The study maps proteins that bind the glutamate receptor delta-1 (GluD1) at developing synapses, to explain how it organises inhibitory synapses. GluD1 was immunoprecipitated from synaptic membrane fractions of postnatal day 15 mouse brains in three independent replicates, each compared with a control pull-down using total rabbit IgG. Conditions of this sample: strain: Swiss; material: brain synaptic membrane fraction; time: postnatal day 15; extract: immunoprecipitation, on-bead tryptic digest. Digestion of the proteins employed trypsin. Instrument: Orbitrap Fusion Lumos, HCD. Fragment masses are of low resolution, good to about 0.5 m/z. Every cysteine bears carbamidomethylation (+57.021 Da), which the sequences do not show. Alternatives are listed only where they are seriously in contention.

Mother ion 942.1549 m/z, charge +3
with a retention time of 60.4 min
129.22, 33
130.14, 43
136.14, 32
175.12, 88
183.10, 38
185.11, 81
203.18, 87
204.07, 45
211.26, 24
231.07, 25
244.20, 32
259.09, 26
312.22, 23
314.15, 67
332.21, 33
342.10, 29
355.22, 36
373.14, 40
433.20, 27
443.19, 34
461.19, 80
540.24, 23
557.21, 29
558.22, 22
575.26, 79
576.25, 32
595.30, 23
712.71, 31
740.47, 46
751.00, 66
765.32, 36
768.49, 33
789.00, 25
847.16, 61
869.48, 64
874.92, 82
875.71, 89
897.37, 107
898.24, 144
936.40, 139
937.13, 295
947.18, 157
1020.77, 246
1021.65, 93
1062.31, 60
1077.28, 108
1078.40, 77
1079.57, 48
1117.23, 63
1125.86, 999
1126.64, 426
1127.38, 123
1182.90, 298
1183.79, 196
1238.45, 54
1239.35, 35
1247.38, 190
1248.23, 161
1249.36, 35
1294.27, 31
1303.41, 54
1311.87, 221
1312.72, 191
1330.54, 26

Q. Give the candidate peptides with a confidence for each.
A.
1. TTEENPIFVTSREQLNTVGLRYEK - 99%

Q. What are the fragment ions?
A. y4 (595.30), y6 (765.32), y14²⁺ (847.16), y15²⁺ (897.37), y16²⁺ (947.18), y17²⁺ (1020.77), y18²⁺ (1077.28), y19²⁺ (1125.86), y20²⁺ (1182.90), y21²⁺ (1247.38), y22²⁺ (1311.87), y22³⁺ (874.92), b2 (203.18), b3 (332.21), b4 (461.19), b5 (575.26), y1-H2O (129.22), y1-NH3 (130.14), y2-NH3 (259.09), b2-H2O (185.11), b3-H2O (314.15), b4-H2O (443.19), b5-H2O (557.21), a2 (175.12), p-H2O³⁺ (936.40), imm. Y (136.14), b5 13C (576.25)